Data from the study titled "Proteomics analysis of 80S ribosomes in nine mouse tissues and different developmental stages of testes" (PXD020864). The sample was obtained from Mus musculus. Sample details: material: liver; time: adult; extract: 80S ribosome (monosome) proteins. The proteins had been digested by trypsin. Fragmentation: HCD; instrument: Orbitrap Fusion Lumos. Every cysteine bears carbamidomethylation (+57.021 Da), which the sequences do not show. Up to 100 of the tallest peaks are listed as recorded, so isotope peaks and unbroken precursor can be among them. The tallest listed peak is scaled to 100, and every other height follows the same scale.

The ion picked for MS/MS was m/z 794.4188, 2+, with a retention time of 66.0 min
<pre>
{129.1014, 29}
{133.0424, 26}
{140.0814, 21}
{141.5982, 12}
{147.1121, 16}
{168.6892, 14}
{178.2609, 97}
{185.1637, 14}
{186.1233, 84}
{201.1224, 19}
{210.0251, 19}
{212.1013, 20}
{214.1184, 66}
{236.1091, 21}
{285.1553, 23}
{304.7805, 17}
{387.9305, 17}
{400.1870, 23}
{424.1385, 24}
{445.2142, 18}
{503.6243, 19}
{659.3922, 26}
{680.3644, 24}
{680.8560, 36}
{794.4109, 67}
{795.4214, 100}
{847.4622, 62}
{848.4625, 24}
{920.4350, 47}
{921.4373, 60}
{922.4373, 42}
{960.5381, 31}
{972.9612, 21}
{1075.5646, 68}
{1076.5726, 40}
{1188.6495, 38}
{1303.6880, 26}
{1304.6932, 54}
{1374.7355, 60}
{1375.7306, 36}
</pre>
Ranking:
1) NVADIDLSTSVLGQR: 99%
Modifications: none
Formula: C66H114N20O25
Calculated monoisotopic mass: 1586.8264 Da
Precursor error: -2.1 ppm
Matched intensity: 43%
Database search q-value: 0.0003
Peak assignments:
a2	186.1233
int LS	201.1224
b2	214.1184
b3	285.1553
b4	400.1870
y6	659.3922
y8	847.4622
y8 iso1	848.4625
y9	960.5381
y10	1075.5646
y10 iso1	1076.5726
y11	1188.6495
y12	1303.6880
y13	1374.7355
y13 iso1	1375.7306